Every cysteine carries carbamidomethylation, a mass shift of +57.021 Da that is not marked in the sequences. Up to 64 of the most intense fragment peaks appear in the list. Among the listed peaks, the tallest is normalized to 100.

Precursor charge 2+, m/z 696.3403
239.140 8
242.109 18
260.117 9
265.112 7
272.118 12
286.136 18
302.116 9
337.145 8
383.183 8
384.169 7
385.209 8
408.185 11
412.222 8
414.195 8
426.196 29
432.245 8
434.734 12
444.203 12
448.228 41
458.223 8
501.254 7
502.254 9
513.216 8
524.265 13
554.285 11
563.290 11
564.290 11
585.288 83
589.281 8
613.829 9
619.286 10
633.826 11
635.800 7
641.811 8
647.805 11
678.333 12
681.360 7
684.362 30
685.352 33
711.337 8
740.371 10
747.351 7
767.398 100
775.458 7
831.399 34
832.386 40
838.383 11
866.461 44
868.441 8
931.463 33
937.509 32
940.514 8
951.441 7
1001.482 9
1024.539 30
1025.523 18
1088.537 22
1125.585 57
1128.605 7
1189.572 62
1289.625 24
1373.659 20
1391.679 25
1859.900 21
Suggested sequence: TTTSAVM[Oxidation]VHCLR
Probability: 99%
PTMs: oxidation on M7 | Molecular formula: C56H98N18O19S2 | Calculated monoisotopic mass: 1390.6697 Da | Explained intensity: 48% | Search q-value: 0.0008 | From protein: Carboxylesterase 1D (Ces1d, Q8VCT4) | Residues: 275-286 | Residues whose order the peaks leave open: A5-V6, C10-R12
Interpreted peaks: {"y3": 448.23, "y4": 585.29, "y5": 684.36, "y6": 831.40, "y8^2": 501.25, "y9": 1088.54, "y10": 1189.57, "y6-CH4SO": 767.40, "y7-CH4SO": 866.46, "y9-CH4SO": 1024.54, "y10-CH4SO": 1125.59, "b3-H2O": 286.14, "b5-H2O": 444.20, "precursor": 1391.68, "int M[Oxidation]VH": 384.17}

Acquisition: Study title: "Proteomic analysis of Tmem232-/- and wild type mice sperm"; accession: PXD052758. Material from Mus musculus was analysed. Sample details: material: sperm from caudal epididymis; time: 8 weeks old; multiplexed genotypes: Tmem232 knockout and wild type. The digesting enzyme was trypsin. The peptides were measured on timsTOF Pro. Note that fragments of known charge are reported as if singly charged.